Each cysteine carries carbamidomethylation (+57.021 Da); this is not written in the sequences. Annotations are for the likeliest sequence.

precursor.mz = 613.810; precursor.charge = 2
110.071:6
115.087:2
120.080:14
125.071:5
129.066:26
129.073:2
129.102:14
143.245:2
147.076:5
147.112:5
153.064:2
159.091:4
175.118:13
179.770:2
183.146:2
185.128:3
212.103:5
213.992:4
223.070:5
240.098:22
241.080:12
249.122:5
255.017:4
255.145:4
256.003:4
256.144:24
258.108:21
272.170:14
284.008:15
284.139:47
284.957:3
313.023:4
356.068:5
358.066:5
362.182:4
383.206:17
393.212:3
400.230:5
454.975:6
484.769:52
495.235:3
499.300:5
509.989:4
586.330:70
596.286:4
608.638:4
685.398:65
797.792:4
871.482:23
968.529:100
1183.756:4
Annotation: {"y1": 175.118, "y2": 272.170, "y3": 400.230, "y4": 499.300, "y5": 586.330, "y6": 685.398, "y7": 871.482, "y8": 968.529, "y8^2": 484.769, "b2": 258.108, "y2-NH3": 255.145, "y3-NH3": 383.206, "b2-H2O": 240.098, "b2-NH3": 241.080, "internal PW-CO": 256.144, "internal PW": 284.139, "W immonium": 159.091}
Rank 1: EQPWVSVQPR with an M+1 precursor
Reliability: 0.80
Competing matches: EQ(+0.98)PWVSVQPR [0.10]
The extra dalton could be deamidation or an isotope peak.
Protein's organism: Homo sapiens | Neutral mass: 1225.605 Da (M+1 peak)

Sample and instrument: The sample under study is from Homo sapiens. Enzyme: trypsin. Ions fragmented via HCD.